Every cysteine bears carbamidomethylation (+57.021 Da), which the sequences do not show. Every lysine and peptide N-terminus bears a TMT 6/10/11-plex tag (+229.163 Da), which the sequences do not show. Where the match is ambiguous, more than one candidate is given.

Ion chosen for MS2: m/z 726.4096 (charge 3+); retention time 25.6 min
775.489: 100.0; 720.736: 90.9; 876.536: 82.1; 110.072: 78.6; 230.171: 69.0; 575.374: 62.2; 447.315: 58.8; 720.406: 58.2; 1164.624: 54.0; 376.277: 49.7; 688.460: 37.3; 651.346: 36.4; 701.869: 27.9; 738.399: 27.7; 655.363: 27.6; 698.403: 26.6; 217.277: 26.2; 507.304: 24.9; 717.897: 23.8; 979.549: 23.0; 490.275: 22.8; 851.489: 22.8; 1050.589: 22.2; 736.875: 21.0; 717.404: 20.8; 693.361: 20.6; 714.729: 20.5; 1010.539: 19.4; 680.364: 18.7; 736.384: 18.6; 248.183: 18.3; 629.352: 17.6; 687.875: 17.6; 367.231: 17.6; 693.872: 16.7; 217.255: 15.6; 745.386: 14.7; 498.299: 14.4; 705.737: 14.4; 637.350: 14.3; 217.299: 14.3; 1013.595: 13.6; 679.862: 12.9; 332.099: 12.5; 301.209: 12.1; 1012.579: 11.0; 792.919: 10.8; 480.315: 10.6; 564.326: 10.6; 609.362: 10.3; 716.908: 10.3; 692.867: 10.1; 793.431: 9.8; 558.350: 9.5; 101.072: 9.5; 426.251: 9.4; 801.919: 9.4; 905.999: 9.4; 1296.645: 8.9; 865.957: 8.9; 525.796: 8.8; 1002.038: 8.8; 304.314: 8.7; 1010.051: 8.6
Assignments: 101.072 (imm(Q)) | 110.072 (imm(H)) | 230.171 (intact tag) | 367.231 (b1+) | 376.277 (y1+) | 426.251 (b5++) | 447.315 (y2+) | 480.315 (b2+) | 490.275 (b6++) | 498.299 (y7-H2O++) | 507.304 (y7++) | 525.796 (b7++) | 558.350 (y3-NH3+) | 564.326 (y8++) | 575.374 (y3+) | 609.362 (b3+) | 651.346 (b9++) | 655.363 (y10-NH3++) | 688.460 (y4+) | 692.867 (b10-H2O++) | 693.361 (b10-NH3++) | 701.869 (b10++) | 720.406 (y11++) | 720.736 (precursor-NH3+++) | 736.384 (b11-H2O++) | 736.875 (b11-NH3++) | 738.399 (b4+) | 745.386 (b11++) | 775.489 (y5+) | 792.919 (b12-H2O++) | 801.919 (b12++) | 851.489 (b5+) | 865.957 (b13++) | 876.536 (y6+) | 905.999 (y14++) | 979.549 (b6+) | 1013.595 (y7+) | 1050.589 (b7+) | 1164.624 (b8+)
Best match: HLEELQANHTSLQAK
Chance of being right: 99%
Lower-ranked matches: nothing close
Chemical formula: C89[13C]8H159N25[15N]2O29; Calculated monoisotopic mass: 2176.2006 Da; Mass error: +2.9 ppm; Matched intensity: 76%; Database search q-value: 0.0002; Source protein: Coiled-coil domain-containing protein 93 (Ccdc93, Q5BJT7); Position in protein: 332-346; Species: Rattus norvegicus; Residues whose order the peaks leave open: none

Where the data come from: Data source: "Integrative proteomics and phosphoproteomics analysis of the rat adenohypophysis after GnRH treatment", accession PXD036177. Organism: Rattus norvegicus. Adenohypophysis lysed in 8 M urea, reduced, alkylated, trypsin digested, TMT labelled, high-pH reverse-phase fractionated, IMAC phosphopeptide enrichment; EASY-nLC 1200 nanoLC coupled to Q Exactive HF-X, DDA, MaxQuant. Conditions of this sample: material: adenohypophysis; multiplexed conditions: negative control and GnRH (gonadorelin) treated. The proteins underwent trypsin digestion. Fragmentation by HCD.